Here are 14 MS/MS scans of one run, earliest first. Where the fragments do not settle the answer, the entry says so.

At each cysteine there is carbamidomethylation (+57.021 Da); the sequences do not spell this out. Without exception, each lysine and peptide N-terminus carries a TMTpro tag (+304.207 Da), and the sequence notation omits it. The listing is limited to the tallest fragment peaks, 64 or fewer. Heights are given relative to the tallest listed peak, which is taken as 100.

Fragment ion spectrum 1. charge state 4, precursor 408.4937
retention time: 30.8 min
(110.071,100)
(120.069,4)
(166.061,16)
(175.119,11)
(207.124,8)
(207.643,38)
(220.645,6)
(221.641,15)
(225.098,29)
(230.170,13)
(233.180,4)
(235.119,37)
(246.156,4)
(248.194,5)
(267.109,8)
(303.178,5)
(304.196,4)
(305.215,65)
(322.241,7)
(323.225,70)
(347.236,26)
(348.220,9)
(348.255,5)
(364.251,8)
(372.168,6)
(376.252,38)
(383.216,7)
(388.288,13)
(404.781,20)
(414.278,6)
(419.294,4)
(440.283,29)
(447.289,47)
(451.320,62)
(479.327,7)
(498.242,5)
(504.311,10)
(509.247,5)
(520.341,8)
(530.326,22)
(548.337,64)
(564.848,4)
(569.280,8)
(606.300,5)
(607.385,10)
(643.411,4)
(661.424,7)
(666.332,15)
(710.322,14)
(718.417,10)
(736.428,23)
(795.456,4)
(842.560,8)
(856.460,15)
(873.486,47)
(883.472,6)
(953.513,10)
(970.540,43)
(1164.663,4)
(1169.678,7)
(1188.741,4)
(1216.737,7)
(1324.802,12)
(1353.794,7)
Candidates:
- AKIPDDHAR	confident, 99%
Theoretical neutral mass: 1629.9448 Da
Share of listed intensity explained: 24%
Protein: Tetratricopeptide repeat protein 17 (Ttc17, B5DEL3)
Organism: Rattus norvegicus
Fragment assignments:
110.07  immonium H
175.12  y1
246.16  y2
305.22  tag ion
348.26  a1
376.25  b1
383.22  y3
404.78  b2^2
498.24  y4
710.32  y6

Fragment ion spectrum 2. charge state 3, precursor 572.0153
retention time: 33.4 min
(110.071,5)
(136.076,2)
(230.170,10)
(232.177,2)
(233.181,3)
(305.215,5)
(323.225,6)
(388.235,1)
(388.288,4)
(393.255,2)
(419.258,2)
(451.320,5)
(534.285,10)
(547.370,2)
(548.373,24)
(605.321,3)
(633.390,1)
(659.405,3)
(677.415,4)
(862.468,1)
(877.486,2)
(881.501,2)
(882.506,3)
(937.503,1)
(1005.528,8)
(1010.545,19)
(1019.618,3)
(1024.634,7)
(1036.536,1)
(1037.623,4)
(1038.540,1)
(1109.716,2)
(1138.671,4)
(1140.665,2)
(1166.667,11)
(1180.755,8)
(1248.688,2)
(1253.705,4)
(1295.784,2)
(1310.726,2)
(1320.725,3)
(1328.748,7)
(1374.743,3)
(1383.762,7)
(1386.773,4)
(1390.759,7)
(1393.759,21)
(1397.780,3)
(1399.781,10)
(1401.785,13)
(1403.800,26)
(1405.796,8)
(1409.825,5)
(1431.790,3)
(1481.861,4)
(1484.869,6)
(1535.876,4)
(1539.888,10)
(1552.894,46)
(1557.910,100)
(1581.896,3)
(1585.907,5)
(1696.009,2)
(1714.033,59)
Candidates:
- NDAKEPK	probable, 90%
Theoretical neutral mass: 1713.0243 Da
Share of listed intensity explained: 27%
Fragment assignments:
305.22  tag ion
419.26  b1
451.32  y1
534.29  b2
548.37  y2
605.32  b3
659.41  y3-H2O
677.42  y3
1019.62  b4-H2O
1037.62  b4
1109.72  y4
1138.67  a5
1166.67  b5
1180.76  y5
1295.78  y6
1714.03  precursor

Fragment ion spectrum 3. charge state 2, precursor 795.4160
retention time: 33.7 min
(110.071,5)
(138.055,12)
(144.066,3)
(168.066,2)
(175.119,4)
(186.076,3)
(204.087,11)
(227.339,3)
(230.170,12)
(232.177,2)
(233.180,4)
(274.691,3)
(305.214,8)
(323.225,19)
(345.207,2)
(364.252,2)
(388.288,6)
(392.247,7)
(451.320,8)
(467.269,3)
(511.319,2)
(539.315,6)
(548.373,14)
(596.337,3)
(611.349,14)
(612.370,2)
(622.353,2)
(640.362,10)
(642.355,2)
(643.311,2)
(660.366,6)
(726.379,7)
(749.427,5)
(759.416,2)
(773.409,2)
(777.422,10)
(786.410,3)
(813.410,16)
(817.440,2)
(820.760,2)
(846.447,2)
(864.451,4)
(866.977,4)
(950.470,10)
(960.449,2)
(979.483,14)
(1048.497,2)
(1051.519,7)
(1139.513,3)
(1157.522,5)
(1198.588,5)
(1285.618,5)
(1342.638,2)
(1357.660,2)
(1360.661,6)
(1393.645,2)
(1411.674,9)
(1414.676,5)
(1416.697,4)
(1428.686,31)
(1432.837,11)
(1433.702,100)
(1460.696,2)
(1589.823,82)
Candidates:
- SFTHSDCK	confident, 99%
Theoretical neutral mass: 1588.8165 Da
Share of listed intensity explained: 43%
Protein: Glutamate receptor ionotropic, NMDA 2B (Grin2b, Q00960)
Organism: Rattus norvegicus
Fragment assignments:
110.07  immonium H
305.21  tag ion
364.25  a1
392.25  b1
451.32  y1
511.32  a2
539.32  b2
611.35  y2
612.37  a3
622.35  b3-H2O
640.36  b3
726.38  y3
749.43  a4
759.42  b4-H2O
777.42  b4
786.41  precursor-H2O^2
813.41  y4
846.45  b5-H2O
864.45  b5
950.47  y5
979.48  b6
1051.52  y6
1139.51  b7
1198.59  y7
1589.82  precursor

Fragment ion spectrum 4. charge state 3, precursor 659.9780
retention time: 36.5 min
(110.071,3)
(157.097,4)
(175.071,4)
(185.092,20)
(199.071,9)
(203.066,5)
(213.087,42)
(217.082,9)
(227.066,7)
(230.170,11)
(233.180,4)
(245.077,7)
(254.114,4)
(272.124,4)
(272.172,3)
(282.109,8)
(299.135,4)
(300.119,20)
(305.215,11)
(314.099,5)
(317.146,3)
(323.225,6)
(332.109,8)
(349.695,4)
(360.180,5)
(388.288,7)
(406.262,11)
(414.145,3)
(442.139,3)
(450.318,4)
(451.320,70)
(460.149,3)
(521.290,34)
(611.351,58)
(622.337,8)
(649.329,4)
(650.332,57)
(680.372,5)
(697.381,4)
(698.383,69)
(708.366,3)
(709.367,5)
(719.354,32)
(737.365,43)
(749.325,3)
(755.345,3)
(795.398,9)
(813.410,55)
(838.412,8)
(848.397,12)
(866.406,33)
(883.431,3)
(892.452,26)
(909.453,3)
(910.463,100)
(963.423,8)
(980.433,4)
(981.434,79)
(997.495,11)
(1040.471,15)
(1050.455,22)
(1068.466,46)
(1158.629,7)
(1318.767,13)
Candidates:
- TDESEDSPDSCK	confident, 99%
Theoretical neutral mass: 1976.9130 Da
Share of listed intensity explained: 90%
Protein: Adhesion G protein-coupled receptor B2 (Adgrb2, D3ZN99)
Organism: Rattus norvegicus
Fragment assignments:
157.10  int. SP-CO
175.07  int. DS-CO
185.09  int. SP
199.07  int. ES-H2O
203.07  int. DS
213.09  int. PD
217.08  int. ES
227.07  int. DE-H2O
245.08  int. DE
282.11  int. DSP-H2O
300.12  int. DSP
305.22  tag ion
314.10  int. DES-H2O
332.11  int. DES
349.70  y3^2
406.26  b1
451.32  y1
460.15  int. PDSC
521.29  b2
611.35  y2
622.34  a3
650.33  b3
680.37  y3-H2O
698.38  y3
709.37  a4
719.35  b4-H2O
737.37  b4
795.40  y4-H2O
813.41  y4
838.41  a5
848.40  b5-H2O
866.41  b5
892.45  y5-H2O
910.46  y5
963.42  b6-H2O
981.43  b6
997.50  y6
1040.47  a7
1050.46  b7-H2O
1068.47  b7

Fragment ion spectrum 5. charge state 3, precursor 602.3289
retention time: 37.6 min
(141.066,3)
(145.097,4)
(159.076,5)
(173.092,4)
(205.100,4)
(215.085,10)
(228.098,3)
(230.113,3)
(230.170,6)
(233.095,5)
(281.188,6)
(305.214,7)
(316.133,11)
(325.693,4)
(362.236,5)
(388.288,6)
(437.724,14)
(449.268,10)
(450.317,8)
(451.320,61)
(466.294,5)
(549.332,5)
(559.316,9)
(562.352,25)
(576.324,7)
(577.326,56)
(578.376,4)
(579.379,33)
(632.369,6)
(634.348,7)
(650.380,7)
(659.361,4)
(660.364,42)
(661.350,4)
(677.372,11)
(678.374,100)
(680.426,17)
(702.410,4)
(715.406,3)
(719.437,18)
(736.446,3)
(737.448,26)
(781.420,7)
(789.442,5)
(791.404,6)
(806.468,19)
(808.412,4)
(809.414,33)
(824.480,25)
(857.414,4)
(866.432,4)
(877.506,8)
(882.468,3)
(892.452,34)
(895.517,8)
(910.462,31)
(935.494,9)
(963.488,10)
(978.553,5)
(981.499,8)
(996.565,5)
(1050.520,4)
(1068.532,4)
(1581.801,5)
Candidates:
- GSQTMTASGTQK	confident, 99%
Theoretical neutral mass: 1803.9646 Da
Share of listed intensity explained: 83%
Protein: Protein piccolo (Pclo, Q9JKS6)
Organism: Rattus norvegicus
Fragment assignments:
141.07  int. AS-H2O
145.10  int. TA-CO
159.08  int. AS
173.09  int. TA
205.10  int. TM-CO
215.09  int. TM-H2O
230.11  int. QT
233.10  int. TM
305.21  tag ion
362.24  b1
449.27  b2
451.32  y1
549.33  a3
559.32  b3-H2O
562.35  y2-NH3
577.33  b3
579.38  y2
650.38  a4
660.36  b4-H2O
661.35  b4-NH3
678.37  b4
680.43  y3
719.44  y4-H2O
737.45  y4
781.42  a5
791.40  b5-H2O
806.47  y5-H2O
809.41  b5
824.48  y5
877.51  y6-H2O
882.47  a6
892.45  b6-H2O
895.52  y6
910.46  b6
963.49  b7-H2O
978.55  y7-H2O
981.50  b7
996.57  y7
1050.52  b8-H2O
1068.53  b8

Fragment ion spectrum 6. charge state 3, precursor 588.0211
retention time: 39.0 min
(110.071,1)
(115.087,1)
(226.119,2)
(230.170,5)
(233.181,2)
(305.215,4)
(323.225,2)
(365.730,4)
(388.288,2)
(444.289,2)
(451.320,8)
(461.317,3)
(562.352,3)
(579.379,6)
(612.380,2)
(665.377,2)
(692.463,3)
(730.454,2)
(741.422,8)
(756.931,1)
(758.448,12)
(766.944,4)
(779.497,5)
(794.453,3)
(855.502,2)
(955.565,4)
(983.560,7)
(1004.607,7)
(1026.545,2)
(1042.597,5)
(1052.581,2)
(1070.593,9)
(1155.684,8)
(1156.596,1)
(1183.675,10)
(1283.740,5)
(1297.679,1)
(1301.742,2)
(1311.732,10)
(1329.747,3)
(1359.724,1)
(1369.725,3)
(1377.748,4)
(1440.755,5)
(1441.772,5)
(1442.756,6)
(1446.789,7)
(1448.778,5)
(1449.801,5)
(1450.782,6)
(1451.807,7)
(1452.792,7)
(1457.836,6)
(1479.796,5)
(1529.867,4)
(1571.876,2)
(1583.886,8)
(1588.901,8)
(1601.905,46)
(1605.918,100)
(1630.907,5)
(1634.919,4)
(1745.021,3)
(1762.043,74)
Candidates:
- RPAEPQSLQK	confident, 99%
Theoretical neutral mass: 1761.0394 Da
Share of listed intensity explained: 41%
Protein: Multiple C2 and transmembrane domain-containing protein 1 (Mctp1, D4ABL6)
Organism: Rattus norvegicus
Fragment assignments:
305.22  tag ion
451.32  y1
461.32  b1
562.35  y2-NH3
579.38  y2
612.38  b3-NH3
692.46  y3
730.45  a4
741.42  b4-NH3
758.45  b4
779.50  y4
855.50  b5
955.57  a6
983.56  b6
1004.61  y6
1042.60  a7
1052.58  b7-H2O
1070.59  b7
1155.68  a8
1183.68  b8
1283.74  y9-H2O
1301.74  y9
1311.73  b9
1762.04  precursor

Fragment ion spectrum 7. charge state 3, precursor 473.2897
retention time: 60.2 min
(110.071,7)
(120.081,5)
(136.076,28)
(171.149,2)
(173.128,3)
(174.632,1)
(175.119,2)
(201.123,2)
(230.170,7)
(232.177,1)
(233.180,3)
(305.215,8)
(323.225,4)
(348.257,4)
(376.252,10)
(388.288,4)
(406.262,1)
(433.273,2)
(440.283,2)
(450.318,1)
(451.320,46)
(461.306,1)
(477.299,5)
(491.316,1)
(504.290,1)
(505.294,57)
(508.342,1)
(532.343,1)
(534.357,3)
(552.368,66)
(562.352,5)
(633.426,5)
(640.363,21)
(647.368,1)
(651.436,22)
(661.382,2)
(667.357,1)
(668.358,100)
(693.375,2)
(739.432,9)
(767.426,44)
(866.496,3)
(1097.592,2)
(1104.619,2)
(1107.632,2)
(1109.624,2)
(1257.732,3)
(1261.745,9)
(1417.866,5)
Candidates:
- AEYVVTK	confident, 99%
Theoretical neutral mass: 1416.8474 Da
Share of listed intensity explained: 84%
Protein: NADH dehydrogenase [ubiquinone] iron-sulfur protein 7, mitochondrial (Ndufs7, F7ELE5)
Organism: Rattus norvegicus
Fragment assignments:
136.08  immonium Y
173.13  int. VT-CO
201.12  int. VT
305.22  tag ion
348.26  a1
376.25  b1
451.32  y1
477.30  a2
505.29  b2
534.36  y2-H2O
552.37  y2
633.43  y3-H2O
640.36  a3
651.44  y3
668.36  b3
739.43  a4
767.43  b4
866.50  b5

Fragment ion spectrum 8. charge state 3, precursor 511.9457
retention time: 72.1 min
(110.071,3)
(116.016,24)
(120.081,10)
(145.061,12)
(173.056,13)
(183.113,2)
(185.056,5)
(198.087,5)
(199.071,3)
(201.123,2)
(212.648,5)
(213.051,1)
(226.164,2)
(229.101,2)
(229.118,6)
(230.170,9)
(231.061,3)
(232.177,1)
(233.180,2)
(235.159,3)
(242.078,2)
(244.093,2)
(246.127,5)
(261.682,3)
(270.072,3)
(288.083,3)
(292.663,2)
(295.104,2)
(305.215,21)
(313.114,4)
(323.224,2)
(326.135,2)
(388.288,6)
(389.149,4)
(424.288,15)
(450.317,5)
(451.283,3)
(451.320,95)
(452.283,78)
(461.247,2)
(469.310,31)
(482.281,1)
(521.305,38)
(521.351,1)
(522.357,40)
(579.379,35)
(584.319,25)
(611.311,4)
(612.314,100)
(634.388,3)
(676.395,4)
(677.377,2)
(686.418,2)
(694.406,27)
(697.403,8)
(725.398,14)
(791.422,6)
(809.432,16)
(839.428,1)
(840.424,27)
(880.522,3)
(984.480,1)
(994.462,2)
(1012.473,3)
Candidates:
- FDAAMNEK	possible, 60%
Fragment assignments:
120.08  immonium F
226.16  y1^2
305.22  tag ion
389.15  int. DAAM
424.29  a1
451.32  y1
452.28  b1
676.40  y3-H2O
677.38  y3-NH3
694.41  y3
840.42  b5

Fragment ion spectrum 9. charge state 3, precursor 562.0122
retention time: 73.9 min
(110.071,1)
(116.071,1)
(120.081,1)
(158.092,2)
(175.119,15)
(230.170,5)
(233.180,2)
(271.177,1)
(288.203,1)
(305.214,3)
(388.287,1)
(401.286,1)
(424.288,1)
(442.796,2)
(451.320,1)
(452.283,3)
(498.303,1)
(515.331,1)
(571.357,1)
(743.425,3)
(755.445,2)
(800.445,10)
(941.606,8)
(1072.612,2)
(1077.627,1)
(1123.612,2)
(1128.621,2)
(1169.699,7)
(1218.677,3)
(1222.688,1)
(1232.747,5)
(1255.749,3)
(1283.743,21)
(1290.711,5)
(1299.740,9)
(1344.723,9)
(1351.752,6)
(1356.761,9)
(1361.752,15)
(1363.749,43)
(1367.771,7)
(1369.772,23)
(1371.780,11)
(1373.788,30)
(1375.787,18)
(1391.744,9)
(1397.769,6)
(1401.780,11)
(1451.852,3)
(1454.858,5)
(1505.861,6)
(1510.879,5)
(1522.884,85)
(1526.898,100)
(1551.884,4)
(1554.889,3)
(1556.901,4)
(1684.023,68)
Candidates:
- FKGPMNILR	probable, 90%
Theoretical neutral mass: 1683.0151 Da
Share of listed intensity explained: 26%
Protein: Gamma-aminobutyric acid receptor subunit alpha-2 (Gabra2, P23576)
Organism: Rattus norvegicus
Fragment assignments:
120.08  immonium F
158.09  y1-NH3
175.12  y1
271.18  y2-NH3
288.20  y2
305.21  tag ion
401.29  y3
424.29  a1
442.80  b2^2
452.28  b1
498.30  y4-NH3
515.33  y4
743.43  y6
800.45  y7
941.61  b3
1169.70  b5
1232.75  y8
1255.75  a6
1283.74  b6
1684.02  precursor

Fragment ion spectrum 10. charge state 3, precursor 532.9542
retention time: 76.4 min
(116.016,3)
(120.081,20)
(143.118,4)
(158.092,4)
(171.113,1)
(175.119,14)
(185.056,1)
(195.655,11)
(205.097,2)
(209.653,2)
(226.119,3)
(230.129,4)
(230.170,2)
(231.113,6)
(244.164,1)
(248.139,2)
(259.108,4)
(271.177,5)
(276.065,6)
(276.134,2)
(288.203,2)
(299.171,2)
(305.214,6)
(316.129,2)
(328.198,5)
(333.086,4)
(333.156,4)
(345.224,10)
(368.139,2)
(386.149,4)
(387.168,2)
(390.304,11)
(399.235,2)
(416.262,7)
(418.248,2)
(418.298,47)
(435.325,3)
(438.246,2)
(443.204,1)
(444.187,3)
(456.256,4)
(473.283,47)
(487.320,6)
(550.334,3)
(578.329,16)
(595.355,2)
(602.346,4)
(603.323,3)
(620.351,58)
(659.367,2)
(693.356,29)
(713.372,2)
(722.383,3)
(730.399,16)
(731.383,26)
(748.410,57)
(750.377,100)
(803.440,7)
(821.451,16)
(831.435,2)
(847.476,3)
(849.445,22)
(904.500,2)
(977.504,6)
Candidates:
- ICDGVQFGAGIR	confident, 99%
Theoretical neutral mass: 1595.8415 Da
Share of listed intensity explained: 85%
Protein: Sorting and assembly machinery component 50 homolog (Samm50, Q6AXV4)
Organism: Rattus norvegicus
Fragment assignments:
120.08  immonium F
143.12  int. GI-CO
158.09  y1-NH3
171.11  int. GI
175.12  y1
205.10  int. FG
248.14  int. QF-CO
271.18  y2-NH3
276.07  int. CD
276.13  int. QF
288.20  y2
299.17  int. GAGI
305.21  tag ion
328.20  y3-NH3
333.09  int. CDG
333.16  int. QFG
345.22  y3
390.30  a1
399.24  y4-NH3
416.26  y4
418.30  b1
456.26  y5-NH3
473.28  y5
550.33  a2
578.33  b2
603.32  y6-NH3
620.35  y6
693.36  b3
722.38  a4
731.38  y7-NH3
748.41  y7
750.38  b4
821.45  a5
831.44  b5-H2O
847.48  y8
849.45  b5
904.50  y9
977.50  b6

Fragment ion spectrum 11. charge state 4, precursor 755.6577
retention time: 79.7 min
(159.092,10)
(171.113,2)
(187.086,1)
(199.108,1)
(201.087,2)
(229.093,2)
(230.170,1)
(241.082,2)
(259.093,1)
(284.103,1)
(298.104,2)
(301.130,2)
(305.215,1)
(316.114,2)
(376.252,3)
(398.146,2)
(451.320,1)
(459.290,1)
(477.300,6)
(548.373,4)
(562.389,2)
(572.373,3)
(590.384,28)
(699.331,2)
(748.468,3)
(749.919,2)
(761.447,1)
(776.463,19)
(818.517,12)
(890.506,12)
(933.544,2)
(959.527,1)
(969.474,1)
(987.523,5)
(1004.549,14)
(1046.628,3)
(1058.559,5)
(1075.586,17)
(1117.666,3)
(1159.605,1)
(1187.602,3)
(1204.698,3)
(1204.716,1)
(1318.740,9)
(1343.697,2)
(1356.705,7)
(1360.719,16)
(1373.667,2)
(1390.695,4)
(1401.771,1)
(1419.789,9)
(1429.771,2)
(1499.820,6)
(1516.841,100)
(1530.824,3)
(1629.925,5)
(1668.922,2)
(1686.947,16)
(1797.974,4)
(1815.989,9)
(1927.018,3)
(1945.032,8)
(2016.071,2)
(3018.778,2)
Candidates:
- ATLWNNAEEGLPTNSALDNRPK	confident, 99%
Theoretical neutral mass: 3018.6020 Da
Share of listed intensity explained: 89%
Protein: 1-phosphatidylinositol 3-phosphate 5-kinase (Pikfyve, A0A8I5YBG1)
Organism: Rattus norvegicus
Fragment assignments:
159.09  immonium W
171.11  int. GL
199.11  int. PT
201.09  int. AE
229.09  int. NN
241.08  int. EE-H2O
259.09  int. EE
298.10  int. EEG-H2O
301.13  int. WN
305.22  tag ion
316.11  int. EEG
376.25  b1
451.32  y1
459.29  b2-H2O
477.30  b2
548.37  y2
562.39  a3
572.37  b3-H2O
590.38  b3
748.47  a4
749.92  y11-H2O^2
776.46  b4
818.52  y4
890.51  b5
933.54  y5
987.52  b6-NH3
1004.55  b6
1046.63  y6
1058.56  b7-NH3
1075.59  b7
1117.67  y7
1187.60  b8-NH3
1204.70  y8
1318.74  y9
1373.67  b10-NH3
1390.70  b10
1401.77  y10-H2O
1419.79  y10
1499.82  y11-NH3
1516.84  y11
1629.93  y12
1668.92  y13-H2O
1686.95  y13
1797.97  y14-H2O
1815.99  y14
1927.02  y15-H2O
1945.03  y15
2016.07  y16

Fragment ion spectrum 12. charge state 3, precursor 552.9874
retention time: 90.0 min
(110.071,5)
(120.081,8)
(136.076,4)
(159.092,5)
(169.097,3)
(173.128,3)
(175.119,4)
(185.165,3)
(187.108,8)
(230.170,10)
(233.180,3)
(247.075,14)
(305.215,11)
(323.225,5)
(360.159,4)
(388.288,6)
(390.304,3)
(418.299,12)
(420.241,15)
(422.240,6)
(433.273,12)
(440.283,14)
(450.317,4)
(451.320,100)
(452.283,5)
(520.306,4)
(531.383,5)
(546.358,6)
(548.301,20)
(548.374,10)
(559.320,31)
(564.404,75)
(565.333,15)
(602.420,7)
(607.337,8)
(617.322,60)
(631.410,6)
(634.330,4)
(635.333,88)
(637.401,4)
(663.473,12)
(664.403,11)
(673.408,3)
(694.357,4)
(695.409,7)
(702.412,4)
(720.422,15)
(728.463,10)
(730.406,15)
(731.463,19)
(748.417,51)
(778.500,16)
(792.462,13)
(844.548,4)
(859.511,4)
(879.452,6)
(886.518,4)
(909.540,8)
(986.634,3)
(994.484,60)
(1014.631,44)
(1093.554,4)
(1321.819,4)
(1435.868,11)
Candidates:
- DQSIMDVLK	confident, 99%
Theoretical neutral mass: 1655.9413 Da
Share of listed intensity explained: 62%
Protein: E3 ubiquitin-protein ligase (Ubr3, D4A7F0)
Organism: Rattus norvegicus
Fragment assignments:
247.08  int. MD
305.22  tag ion
360.16  int. IMD
420.24  b1
451.32  y1
520.31  a2
548.30  b2
564.40  y2
607.34  a3
617.32  b3-H2O
635.33  b3
663.47  y3
720.42  a4
730.41  b4-H2O
748.42  b4
778.50  y4
879.45  b5
909.54  y5
994.48  b6
1093.55  b7

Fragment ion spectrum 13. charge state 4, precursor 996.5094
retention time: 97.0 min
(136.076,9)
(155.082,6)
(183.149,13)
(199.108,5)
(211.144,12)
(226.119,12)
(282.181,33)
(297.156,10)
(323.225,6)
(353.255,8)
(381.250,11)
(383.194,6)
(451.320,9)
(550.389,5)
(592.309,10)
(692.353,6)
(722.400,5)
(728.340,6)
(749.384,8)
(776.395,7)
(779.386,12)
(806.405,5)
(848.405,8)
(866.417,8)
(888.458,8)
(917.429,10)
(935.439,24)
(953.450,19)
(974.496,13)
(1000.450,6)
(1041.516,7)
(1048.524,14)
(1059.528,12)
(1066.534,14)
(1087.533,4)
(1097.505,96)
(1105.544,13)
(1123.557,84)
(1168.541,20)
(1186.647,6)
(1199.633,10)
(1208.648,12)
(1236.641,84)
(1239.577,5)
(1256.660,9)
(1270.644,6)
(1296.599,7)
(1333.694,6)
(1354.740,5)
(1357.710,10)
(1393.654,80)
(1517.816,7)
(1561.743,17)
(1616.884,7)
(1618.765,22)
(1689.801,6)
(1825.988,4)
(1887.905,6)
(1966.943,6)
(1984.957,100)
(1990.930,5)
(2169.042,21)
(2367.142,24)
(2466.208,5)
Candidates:
- ENSGSSSIGIPIAVPTPSPPTAGPAPGAAPGSQYGTMTR	confident, 99%
Theoretical neutral mass: 3982.0067 Da
Share of listed intensity explained: 83%
Protein: Abl-interactor 1 (Abi1, A0A8L2UQ93)
Organism: Rattus norvegicus
Fragment assignments:
136.08  immonium Y
155.08  int. GP
183.15  int. IP-CO
199.11  int. PT
211.14  int. IP
226.12  int. AGP
282.18  int. PIA
297.16  int. AGPA
381.25  int. IGIP
383.19  int. PTPS
692.35  b4
728.34  y6
779.39  b5
848.41  b6-H2O
866.42  b6
935.44  b7-H2O
953.45  b7
1000.45  y9
1048.52  b8-H2O
1066.53  b8
1097.51  y10
1105.54  b9-H2O
1123.56  b9
1168.54  y11
1208.65  a10
1236.64  b10
1239.58  y12
1296.60  y13
1333.69  b11
1393.65  y14
1517.82  b13
1561.74  y16
1616.88  b14
1618.77  y17
1689.80  y18
1887.91  y20
1966.94  y21-H2O
1984.96  y21
2169.04  y23
2367.14  y25
2466.21  y26

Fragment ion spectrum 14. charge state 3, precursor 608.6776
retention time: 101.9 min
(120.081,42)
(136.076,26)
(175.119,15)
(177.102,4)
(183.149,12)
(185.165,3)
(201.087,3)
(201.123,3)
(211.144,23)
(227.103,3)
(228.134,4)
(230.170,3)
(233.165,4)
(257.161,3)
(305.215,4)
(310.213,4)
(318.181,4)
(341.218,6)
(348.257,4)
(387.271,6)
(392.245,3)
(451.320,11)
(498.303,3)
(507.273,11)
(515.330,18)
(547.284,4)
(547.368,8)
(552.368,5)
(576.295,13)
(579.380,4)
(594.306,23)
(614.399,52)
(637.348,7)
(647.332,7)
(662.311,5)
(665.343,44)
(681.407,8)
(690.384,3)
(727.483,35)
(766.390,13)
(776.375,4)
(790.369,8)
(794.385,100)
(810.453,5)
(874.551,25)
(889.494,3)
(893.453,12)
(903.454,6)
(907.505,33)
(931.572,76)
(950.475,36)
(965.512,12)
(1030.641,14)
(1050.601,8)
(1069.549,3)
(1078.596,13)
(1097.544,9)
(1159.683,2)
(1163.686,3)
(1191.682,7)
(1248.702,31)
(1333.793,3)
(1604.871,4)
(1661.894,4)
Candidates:
- SDSAEVGFIVQLVR	confident, 99%
Theoretical neutral mass: 1823.0114 Da
Share of listed intensity explained: 68%
Protein: non-specific serine/threonine protein kinase (Mast3, A0A8I6A5R8)
Organism: Rattus norvegicus
Fragment assignments:
120.08  immonium F
175.12  y1
201.09  int. AE
228.13  int. VQ
257.16  y2-NH3
305.22  tag ion
318.18  int. GFI
341.22  int. IVQ
387.27  y3
392.25  b1
498.30  y4-NH3
507.27  b2
515.33  y4
576.30  b3-H2O
594.31  b3
614.40  y5
637.35  a4
647.33  b4-H2O
665.34  b4
727.48  y6
766.39  a5
776.38  b5-H2O
794.39  b5
874.55  y7
893.45  b6
931.57  y8
950.48  b7
1030.64  y9
1069.55  a8
1097.54  b8
1159.68  y10

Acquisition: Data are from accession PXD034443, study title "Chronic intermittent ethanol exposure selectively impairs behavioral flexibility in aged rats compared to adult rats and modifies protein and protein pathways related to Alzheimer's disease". The material is from Rattus norvegicus. Conditions of this sample: material: hippocampus; time: young adult (8 weeks old at start); tmt mix: ethanol gavage and water gavage rats; fraction: 4. Proteins were subjected to digestion with trypsin. What were the spectra measured on? Q Exactive HF.